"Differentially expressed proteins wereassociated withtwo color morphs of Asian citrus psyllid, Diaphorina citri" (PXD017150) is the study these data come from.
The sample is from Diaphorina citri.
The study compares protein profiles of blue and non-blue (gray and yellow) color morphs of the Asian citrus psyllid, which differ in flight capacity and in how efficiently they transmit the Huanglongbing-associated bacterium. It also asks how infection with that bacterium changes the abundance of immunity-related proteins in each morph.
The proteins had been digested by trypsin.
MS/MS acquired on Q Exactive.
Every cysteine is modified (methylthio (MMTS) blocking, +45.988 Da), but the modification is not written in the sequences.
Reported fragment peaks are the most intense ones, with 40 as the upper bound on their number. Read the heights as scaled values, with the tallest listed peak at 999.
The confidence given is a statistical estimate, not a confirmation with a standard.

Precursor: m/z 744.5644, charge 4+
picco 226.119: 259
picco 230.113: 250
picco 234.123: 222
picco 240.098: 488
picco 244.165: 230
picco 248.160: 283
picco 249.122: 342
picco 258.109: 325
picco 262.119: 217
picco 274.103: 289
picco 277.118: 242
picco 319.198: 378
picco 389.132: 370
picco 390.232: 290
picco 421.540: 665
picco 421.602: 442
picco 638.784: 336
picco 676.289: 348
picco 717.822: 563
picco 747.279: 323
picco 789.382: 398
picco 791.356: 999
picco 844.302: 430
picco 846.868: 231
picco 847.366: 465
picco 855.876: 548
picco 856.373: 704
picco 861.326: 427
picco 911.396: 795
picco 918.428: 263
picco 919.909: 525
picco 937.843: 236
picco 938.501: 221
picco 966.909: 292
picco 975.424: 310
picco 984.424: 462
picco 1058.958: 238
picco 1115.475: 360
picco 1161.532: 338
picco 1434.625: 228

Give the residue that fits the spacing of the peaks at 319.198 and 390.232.
The gap comes to 71.034. The residue that fits is alanine (A), residue mass 71.037.

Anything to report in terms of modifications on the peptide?
None to report.

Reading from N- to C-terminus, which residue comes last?
Lysine (K)

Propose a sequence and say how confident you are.
TGDDETQNFEQEFSADDKELCHAATK, confident

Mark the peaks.
  230.113 int. TQ
  234.123 int. NF-CO
  240.098 int. EQ-H2O
  248.160 y2
  249.122 int. FE-CO
  258.109 int. EQ
  262.119 int. NF
  274.103 b3
  277.118 int. FE
  319.198 y3
  389.132 b4
  390.232 y4
  638.784 y11(2+)
  676.289 y6
  717.822 y13(2+)
  747.279 b7
  789.382 y7
  791.356 y14(2+)
  844.302 b8-NH3
  846.868 y15-H2O(2+)
  847.366 y15-NH3(2+)
  855.876 y15(2+)
  856.373 y15(2+)+i
  861.326 b8
  911.396 y16-NH3(2+)
  918.428 y8
  919.909 y16(2+)
  975.424 y17-H2O(2+)
  984.424 y17(2+)
  1161.532 y10
  1434.625 y13

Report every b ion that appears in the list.
b3, b4, b7 and b8.

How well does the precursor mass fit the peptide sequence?
Theoretical m/z 744.5631; mass error +1.7 ppm.

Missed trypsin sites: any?
Missed cleavages: 1; C-terminal to K18.

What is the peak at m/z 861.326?
m/z 861.326, ion b8, the first 8 residues (TGDDETQN), charge 1+.